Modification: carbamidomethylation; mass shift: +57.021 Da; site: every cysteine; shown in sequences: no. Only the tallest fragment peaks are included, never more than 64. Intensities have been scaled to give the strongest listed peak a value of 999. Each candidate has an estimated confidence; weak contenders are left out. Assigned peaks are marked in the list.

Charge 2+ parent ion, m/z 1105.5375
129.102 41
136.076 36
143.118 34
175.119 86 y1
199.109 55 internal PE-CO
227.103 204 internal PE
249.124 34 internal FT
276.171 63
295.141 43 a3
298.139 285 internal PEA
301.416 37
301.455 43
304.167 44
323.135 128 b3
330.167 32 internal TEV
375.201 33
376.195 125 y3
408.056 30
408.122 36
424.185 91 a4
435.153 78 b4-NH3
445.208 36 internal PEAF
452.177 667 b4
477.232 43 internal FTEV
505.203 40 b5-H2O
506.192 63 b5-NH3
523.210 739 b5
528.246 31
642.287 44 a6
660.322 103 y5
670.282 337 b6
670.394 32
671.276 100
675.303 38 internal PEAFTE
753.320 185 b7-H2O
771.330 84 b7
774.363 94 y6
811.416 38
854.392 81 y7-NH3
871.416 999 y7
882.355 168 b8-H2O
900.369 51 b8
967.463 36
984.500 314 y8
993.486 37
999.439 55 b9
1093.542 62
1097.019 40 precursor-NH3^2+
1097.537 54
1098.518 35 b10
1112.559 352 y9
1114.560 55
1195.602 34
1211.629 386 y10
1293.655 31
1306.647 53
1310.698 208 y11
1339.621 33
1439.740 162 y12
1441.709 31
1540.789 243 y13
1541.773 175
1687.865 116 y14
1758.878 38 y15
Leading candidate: [-17.0265]-QNPEAFTEVVQLPNHFSNR
P(correct): 99%
Chemical formula: C98H144N28O31; Monoisotopic mass: 2209.0552 Da; Mass error: +2.4 ppm; Intensity explained: 85%; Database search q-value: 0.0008; Source protein: Stanniocalcin-1 (STC1, A0A9L0R8G6); Residues whose order the peaks leave open: Q1-P3, H15-F16, S17-N18

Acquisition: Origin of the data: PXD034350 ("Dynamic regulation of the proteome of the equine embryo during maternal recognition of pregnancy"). Species: Equus caballus. The study examines how the proteome and transcriptome of the equine embryo change during maternal recognition of pregnancy. Embryos were collected by uterine flushing from mares on days 10 to 13 after ovulation, and proteins were compared mainly between small (≤5 mm) and large (≥7 mm) embryos. The sample: material: embryo (conceptus). Enzyme used for proteolysis: trypsin. Note that the data were acquired on Q Exactive HF with HCD fragmentation.